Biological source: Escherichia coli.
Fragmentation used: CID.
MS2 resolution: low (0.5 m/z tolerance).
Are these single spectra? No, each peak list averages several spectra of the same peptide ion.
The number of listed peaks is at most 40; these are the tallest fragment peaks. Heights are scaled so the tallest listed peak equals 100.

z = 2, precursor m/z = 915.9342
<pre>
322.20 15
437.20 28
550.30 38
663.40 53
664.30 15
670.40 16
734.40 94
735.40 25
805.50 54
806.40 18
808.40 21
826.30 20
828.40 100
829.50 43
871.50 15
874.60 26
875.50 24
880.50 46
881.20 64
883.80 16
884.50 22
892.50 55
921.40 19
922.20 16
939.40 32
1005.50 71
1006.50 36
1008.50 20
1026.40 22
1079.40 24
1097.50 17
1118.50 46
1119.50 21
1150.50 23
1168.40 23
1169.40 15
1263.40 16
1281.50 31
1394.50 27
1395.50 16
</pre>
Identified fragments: 437.20 (y3+), 550.30 (y4+), 663.40 (y5+), 734.40 (y6+), 805.50 (y7+), 892.50 (y8+), 1005.50 (y9+), 1118.50 (y10+), 826.30 (b7+), 939.40 (b8+), 1026.40 (b9+), 1097.50 (b10+), 1168.40 (b11+), 1281.50 (b12+), 1394.50 (b13+), 808.40 (b7-H2O+), 921.40 (b8-H2O+), 1008.50 (b9-H2O+), 1079.40 (b10-H2O+), 1150.50 (b11-H2O+), 322.20 (y2+ or a3+), 664.30 (y5+ iso1), 735.40 (y6+ iso1), 806.40 (y7+ iso1), 1006.50 (y9+ iso1), 1119.50 (y10+ iso1), 1169.40 (b11+ iso1), 1395.50 (b13+ iso1)
Top hit: GYEM(+15.99)SELLSAALLDM(+15.99)R - near certain, 99%
Elemental formula: C77H127N19O28S2
Monoisotopic mass: 1829.8539 Da
Share of listed intensity explained: 68%
Cleavages seen: 8 of 15
Source protein: Dipeptidyl carboxypeptidase (dcp, P24171)
Location: 545-560
Organism: Escherichia coli